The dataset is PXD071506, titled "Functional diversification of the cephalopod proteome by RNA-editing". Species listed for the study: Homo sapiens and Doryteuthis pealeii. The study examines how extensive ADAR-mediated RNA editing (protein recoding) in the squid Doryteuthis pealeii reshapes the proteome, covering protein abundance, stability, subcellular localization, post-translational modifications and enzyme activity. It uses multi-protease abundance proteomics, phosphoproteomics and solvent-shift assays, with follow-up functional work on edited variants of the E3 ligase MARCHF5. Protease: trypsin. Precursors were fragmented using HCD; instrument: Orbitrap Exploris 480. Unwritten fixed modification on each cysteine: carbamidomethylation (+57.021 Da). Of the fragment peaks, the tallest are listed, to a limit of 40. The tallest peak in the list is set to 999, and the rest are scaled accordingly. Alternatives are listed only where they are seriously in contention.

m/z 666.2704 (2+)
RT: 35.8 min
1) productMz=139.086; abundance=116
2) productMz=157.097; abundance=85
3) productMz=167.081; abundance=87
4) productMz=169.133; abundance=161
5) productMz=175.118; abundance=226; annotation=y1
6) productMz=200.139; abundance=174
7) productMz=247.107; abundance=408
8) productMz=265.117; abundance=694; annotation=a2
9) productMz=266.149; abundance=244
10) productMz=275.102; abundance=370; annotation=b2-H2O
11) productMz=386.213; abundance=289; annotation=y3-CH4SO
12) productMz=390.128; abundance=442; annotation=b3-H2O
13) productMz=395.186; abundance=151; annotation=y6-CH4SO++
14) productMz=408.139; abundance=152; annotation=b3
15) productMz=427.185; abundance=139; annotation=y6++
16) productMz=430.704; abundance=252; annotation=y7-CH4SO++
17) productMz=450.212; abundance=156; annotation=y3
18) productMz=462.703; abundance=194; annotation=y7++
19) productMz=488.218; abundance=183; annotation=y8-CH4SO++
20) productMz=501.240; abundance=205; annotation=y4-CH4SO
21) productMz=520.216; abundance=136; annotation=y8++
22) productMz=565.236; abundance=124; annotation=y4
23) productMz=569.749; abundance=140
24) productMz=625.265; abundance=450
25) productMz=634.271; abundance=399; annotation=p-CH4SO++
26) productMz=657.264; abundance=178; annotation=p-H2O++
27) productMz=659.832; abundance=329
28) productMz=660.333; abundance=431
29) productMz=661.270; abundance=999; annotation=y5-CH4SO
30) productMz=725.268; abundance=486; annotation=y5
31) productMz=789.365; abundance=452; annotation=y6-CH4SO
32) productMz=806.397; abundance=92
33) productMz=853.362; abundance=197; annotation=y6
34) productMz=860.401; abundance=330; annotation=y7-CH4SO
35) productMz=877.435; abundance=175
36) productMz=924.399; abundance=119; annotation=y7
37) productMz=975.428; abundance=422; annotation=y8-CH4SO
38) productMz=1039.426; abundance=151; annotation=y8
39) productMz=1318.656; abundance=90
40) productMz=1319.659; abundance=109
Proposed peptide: EYDAKCDQM(+15.99)R
Conf.: 0.99
Formula: C52H82N16O21S2
Precursor mass error: -1.5 ppm
Measured neutral mass: 1330.526 Da
Stretches of unproven order: E1-Y2, Q8-M9